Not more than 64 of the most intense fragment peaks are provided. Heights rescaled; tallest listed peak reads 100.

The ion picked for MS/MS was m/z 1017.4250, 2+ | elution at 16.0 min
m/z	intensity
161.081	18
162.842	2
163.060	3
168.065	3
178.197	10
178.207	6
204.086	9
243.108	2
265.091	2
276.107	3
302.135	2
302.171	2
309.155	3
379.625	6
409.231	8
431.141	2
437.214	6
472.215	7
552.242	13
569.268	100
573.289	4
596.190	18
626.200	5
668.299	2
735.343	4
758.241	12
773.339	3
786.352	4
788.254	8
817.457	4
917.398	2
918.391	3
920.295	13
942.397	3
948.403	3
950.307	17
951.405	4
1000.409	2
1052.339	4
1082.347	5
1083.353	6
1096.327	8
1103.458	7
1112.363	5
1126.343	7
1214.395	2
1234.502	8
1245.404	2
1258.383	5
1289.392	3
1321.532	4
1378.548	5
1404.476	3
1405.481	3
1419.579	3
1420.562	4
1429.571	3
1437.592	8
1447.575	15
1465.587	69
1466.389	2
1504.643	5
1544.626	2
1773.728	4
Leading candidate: EDDAVSRGSGEMSGSPPNQN
Assignment confidence: 99%
Mods: none; Elemental formula: C78H124N26O36S; Calculated monoisotopic mass: 2032.8392 Da; Mass error: -1.9 ppm; Backbone bonds with an ion: 12 of 19; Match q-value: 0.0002; Observed mass: 2032.835 Da
Annotated peaks:
mz,ion
243.108,y2-H2O+
309.155,internal PPN
431.141,b4+
437.214,internal PPNQ
472.215,y4+
569.268,y5+
773.339,b7+
917.398,b9+
942.397,b19-H2O++
951.405,b19++
1103.458,b11+
1234.502,b12+
1321.532,b13+
1378.548,b14+
1437.592,a15+
1447.575,b15-H2O+
1465.587,b15+
1504.643,y15+
1544.626,b16-H2O+
1773.728,b18+

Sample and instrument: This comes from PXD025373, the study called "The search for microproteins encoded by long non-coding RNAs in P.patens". Sampled organism(s): Physcomitrium patens. Endogenous peptide extraction as described previously; LC-MS/MS on a Q Exactive HF. Sample details: material: gametophore; extract: endogenous peptides. The peptides went into the measurement without being digested by a protease. The instrument was Q Exactive HF, and the fragmentation method was HCD.